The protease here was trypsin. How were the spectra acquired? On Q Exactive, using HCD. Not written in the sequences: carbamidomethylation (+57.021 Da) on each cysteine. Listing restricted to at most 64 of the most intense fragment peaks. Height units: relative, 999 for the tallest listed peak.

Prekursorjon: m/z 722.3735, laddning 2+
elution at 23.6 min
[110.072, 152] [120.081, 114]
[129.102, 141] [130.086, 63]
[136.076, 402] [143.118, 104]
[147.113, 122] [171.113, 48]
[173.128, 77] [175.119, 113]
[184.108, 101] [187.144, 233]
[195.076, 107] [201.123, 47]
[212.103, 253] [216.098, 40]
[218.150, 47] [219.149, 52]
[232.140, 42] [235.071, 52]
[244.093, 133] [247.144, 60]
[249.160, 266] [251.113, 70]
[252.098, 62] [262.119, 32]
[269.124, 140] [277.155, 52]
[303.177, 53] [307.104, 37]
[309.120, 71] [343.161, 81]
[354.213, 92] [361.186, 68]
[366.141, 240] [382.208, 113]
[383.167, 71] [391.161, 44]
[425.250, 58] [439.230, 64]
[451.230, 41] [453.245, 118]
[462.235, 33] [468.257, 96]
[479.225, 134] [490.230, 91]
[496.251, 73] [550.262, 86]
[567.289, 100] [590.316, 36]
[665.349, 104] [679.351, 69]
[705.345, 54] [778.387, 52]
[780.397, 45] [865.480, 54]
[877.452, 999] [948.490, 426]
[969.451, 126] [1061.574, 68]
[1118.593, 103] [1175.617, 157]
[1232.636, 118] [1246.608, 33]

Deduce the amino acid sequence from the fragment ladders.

The precursor is at m/z 722.3735, its charge is 2+, and its neutral mass is 1442.732 Da.

y fragments, read from the C-terminus, starting with one water and one proton (19.018):
y1 175.119: +156.101 = R
y2 232.140: +57.021 = G
y3 303.177: +71.037 = A
y(n) 679.351: +376.174 = an unresolved gap
y(n) 780.397: +101.046 = T
y(n) 877.452: +97.055 = P
y(n) 948.490: +71.038 = A
y(n) 1061.574: +113.084 = L/I
y(n) 1118.593: +57.019 = G
y(n) 1175.617: +57.024 = G
y(n) 1232.636: +57.019 = G
The last y ion falls 211.10 short of MH+, which corresponds to perhaps N + P (order unknown)

b fragments, read from the N-terminus, starting with one proton (1.007):
b2 212.103: +211.096 = perhaps N + P (order unknown)
b3 269.124: +57.021 = G
b(n) 383.167: +114.043 = a mass that would fit N, or G + G
b(n) 496.251: +113.084 = L/I
b(n) 567.289: +71.038 = A

Together the steps give (211.096 Da)GGGLAPT(376.174 Da)AGR, with each open stretch written as its mass. L stands for leucine or isoleucine, which have the same mass.

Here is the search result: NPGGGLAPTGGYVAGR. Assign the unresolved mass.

211.096: NP, 211.096 by calculation
376.174: GGYV, 376.175 by calculation
Peptide mass: 1442.727 Da (calculated).

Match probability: 99%
Fragment matches:
  136.076 Y immonium
  143.118 int. GL-CO
  171.113 int. GL
  175.119 y1
  184.108 a2
  195.076 b2-NH3
  212.103 b2
  216.098 int. TGG
  232.140 y2
  251.113 b3-H2O
  252.098 b3-NH3
  269.124 b3
  303.177 y3
  309.120 b4-NH3
  366.141 b5-NH3
  382.208 int. PGGGL
  383.167 b5
  439.230 y9++
  453.245 int. PGGGLA
  468.257 a6
  479.225 b6-NH3
  496.251 b6
  550.262 b7-NH3
  567.289 b7
  665.349 y15++
  679.351 y7
  780.397 y8
  877.452 y9
  948.490 y10
  1061.574 y11
  1118.593 y12
  1175.617 y13
  1232.636 y14